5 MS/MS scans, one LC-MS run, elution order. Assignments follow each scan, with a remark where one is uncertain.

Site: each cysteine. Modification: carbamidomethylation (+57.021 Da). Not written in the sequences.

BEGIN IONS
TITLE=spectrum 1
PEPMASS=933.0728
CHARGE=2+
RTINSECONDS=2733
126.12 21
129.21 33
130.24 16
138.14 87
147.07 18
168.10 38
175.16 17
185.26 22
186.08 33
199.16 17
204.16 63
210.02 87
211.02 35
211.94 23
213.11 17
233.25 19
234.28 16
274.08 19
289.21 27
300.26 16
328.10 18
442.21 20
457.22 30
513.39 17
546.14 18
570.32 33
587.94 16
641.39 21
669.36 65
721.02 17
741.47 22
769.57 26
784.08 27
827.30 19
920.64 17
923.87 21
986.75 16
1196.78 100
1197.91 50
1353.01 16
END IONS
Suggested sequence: LVDGKGVPIPNKVIFIR (high)
Annotation:
175.16  y1
185.26  a2
300.26  a3
328.10  b3
513.39  b5
546.14  b11 2+
570.32  b6
641.39  a7
669.36  b7
769.57  y14 2+
827.30  y15 2+
923.87  parent-H2O 2+
986.75  y8
1196.78  y10
1197.91  y10 isotope
1353.01  y12

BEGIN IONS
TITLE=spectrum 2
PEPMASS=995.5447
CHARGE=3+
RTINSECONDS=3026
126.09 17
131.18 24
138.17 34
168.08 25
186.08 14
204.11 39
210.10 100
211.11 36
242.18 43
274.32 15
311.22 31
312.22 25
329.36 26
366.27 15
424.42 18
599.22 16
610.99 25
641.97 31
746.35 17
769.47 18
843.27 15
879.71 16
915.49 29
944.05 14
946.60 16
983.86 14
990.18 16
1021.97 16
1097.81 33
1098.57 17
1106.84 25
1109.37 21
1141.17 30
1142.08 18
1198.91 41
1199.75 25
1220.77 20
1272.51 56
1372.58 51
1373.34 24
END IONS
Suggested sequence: LQSLFDSPDFSKITGKPIKLTQVEHR (fairly high)
Annotation:
242.18  b2
311.22  b3-H2O
329.36  b3
424.42  b4-H2O or y3-NH3
610.99  y10 2+
769.47  y6
915.49  y24 3+
1097.81  y19 2+
1141.17  y20 2+
1198.91  y21 2+
1220.77  y10
1272.51  y22 2+
1372.58  y24 2+

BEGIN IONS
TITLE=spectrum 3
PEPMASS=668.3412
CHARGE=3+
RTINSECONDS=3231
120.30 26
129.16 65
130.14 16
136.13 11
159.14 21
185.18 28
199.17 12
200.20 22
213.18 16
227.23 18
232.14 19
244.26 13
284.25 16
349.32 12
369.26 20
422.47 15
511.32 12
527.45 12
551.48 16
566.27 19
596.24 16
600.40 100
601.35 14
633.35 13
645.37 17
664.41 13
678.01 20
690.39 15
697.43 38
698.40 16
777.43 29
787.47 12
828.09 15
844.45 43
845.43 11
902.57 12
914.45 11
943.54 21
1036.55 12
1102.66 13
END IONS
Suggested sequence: AKMGNFPWQVFTNIHGR (high)
Annotation:
159.14  immonium W
185.18  y3 2+
200.20  b2
232.14  y2
349.32  y6 2+
369.26  y3
527.45  y9-H2O 2+
596.24  y5 or y15-H2O 3+
678.01  y11 2+
697.43  y6
698.40  y6 isotope
828.09  y14-H2O 2+
844.45  y7
845.43  y7 isotope
902.57  y15 2+
914.45  b8-H2O
943.54  y8

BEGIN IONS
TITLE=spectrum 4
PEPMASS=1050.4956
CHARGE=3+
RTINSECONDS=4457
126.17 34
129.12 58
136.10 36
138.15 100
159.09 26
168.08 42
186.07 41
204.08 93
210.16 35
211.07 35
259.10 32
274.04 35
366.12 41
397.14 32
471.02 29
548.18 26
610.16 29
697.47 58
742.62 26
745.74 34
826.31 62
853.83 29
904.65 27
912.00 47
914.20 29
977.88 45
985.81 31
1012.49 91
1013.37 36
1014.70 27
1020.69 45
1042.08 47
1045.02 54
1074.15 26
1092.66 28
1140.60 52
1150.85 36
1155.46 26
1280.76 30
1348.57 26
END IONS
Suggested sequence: LGMDGYRGISLANWMCLAKWESGYNTR (fairly high)
Annotation:
136.10  immonium Y
159.09  immonium W
274.04  a3
397.14  b7 2+
610.16  y5
697.47  y6
826.31  y7
904.65  b16-H2O 2+
912.00  y23 3+
1012.49  y8
1013.37  y8 isotope
1140.60  y9
1150.85  y19 2+
1348.57  b13

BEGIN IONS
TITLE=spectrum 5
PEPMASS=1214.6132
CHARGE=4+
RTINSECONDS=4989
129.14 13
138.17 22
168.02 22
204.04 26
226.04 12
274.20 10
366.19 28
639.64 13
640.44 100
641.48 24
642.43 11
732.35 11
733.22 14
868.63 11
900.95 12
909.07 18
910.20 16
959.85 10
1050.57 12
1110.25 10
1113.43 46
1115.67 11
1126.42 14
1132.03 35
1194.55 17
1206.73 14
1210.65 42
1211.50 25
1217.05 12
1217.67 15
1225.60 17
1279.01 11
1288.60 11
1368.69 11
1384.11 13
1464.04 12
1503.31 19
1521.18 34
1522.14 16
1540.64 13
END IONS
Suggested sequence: FGQEQCVQWLHLLSLSVVCCIFITQPLMVCLM[Oxidation]ALGFAWKR (low)
Annotation:
732.35  b6-H2O
733.22  b6-NH3
1368.69  y11

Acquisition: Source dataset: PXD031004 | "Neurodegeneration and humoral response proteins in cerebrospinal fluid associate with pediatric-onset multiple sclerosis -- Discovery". Organism(s): Homo sapiens. Cerebrospinal fluid proteomes of children with a first acquired demyelinating syndrome were compared between those later diagnosed with pediatric-onset multiple sclerosis and those with monophasic disease. Discovery used label-free LC-MS in a single cohort; selected proteins were validated by targeted PRM-MS. Recorded for this sample: material: cerebrospinal fluid; time: first demyelinating attack. Digestion protease: trypsin. Instrument = Orbitrap Fusion. Expect fragment mass errors of up to 0.5 m/z.